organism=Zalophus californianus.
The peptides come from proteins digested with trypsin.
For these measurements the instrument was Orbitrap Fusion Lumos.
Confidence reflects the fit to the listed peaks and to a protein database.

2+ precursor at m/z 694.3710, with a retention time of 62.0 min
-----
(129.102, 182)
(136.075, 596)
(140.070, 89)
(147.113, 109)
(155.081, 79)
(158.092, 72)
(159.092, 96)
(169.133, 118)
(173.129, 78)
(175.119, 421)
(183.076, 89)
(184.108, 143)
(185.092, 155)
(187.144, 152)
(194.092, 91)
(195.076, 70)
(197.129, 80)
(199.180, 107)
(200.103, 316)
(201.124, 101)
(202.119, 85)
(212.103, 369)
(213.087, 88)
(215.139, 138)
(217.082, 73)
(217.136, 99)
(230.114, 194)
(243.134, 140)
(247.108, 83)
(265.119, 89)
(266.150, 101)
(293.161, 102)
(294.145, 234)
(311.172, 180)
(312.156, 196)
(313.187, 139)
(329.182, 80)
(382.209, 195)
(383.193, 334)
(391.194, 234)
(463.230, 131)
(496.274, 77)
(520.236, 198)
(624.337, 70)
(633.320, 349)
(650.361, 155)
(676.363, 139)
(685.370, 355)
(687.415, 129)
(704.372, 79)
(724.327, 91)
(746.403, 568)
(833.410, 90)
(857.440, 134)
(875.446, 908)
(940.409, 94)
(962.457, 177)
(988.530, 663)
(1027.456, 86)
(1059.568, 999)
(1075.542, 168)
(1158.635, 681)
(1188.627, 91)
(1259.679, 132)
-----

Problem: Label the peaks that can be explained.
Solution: y1-NH3 = 158.092, TV-CO internal = 173.129, y1 = 175.119, TV internal = 201.124, a2 = 202.119, b2-H2O = 212.103, b2-NH3 = 213.087, LE-CO internal = 215.139, ES internal = 217.082, b2 = 230.114, LE internal = 243.134, b3-H2O = 311.172, b3-NH3 = 312.156, b3 = 329.182, b4-H2O = 382.209, b4-NH3 = 383.193, y3 = 391.194, b5-NH3 = 496.274, y4 = 520.236, b6-H2O = 624.337, y5 = 633.320, prec-H2O(2+) = 685.370, y6 = 746.403, y7-H2O = 857.440, y7 = 875.446, y8 = 988.530, y9 = 1059.568, y10 = 1158.635, y11 = 1259.679

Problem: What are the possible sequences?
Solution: QTVALELLESER
ID confidence: 90%